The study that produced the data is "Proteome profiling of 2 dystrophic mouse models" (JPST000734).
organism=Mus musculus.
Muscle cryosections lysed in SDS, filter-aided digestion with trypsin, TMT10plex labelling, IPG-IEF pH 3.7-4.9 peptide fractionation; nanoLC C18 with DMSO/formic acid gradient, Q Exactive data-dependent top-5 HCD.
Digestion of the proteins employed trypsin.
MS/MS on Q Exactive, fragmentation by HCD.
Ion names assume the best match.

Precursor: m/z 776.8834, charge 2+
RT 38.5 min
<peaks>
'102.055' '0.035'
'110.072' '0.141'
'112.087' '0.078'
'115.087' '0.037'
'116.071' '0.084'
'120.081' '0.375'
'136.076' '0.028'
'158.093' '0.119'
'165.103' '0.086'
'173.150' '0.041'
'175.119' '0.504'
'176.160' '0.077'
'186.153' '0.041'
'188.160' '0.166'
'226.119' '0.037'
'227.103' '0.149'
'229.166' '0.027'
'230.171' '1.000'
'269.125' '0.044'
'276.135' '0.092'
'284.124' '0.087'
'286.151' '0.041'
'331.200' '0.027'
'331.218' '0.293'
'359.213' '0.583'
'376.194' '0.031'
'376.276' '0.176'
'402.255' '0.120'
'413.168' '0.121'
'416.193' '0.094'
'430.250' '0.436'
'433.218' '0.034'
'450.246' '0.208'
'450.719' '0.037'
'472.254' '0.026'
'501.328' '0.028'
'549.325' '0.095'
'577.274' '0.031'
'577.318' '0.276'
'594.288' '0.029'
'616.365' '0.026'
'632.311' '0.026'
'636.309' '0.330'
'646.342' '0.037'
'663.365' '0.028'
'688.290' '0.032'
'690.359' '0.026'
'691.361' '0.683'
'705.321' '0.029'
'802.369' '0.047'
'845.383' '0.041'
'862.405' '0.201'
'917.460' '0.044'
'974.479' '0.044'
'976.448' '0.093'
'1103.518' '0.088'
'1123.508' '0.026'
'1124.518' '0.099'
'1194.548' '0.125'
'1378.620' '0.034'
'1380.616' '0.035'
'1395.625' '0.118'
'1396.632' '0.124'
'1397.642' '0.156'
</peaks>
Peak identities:
y1 +R 175.119
y3 +FQ 450.246
y5 +GE 636.309
y7 +PE 862.405
y8 +N 976.448
y9 +F 1123.508
y10 +A 1194.548
b1 +[TMT6plex]-Q[Deamidated] 359.213
b2 +A 430.250
b3 +F 577.318
b4 +N 691.361
b6 +PE 917.460
b7 +G 974.479
b8 +E 1103.518
y1-NH3 158.093
y2-NH3 286.151
y3-NH3 433.218
y7-NH3 845.383
a1 331.218
a2 402.255
a3 549.325
a4 663.365
PE internal 227.103
FQ internal 276.135
PEG internal 284.124
PEGE internal 413.168
PEGEFQ internal 688.290
imm E 102.055
imm R-NH3 112.087
imm F 120.081
intact tag 230.171
Match: [TMT6plex]-Q[Deamidated]AFNPEGEFQR, 0.99
Modified residues: a TMT 6/10/11-plex tag on the N-terminus and deamidation on Q1
Chemical formula: C66[13C]4H102N17[15N]O22
Precursor error: +0.1 ppm
Share of listed intensity explained: 76%
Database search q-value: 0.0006
From protein: Myotilin (Myot, Q9JIF9)
Location: 473-483
Precursor neutral mass: 1551.752 Da
Stretches of unproven order: P5-E6, F9-Q10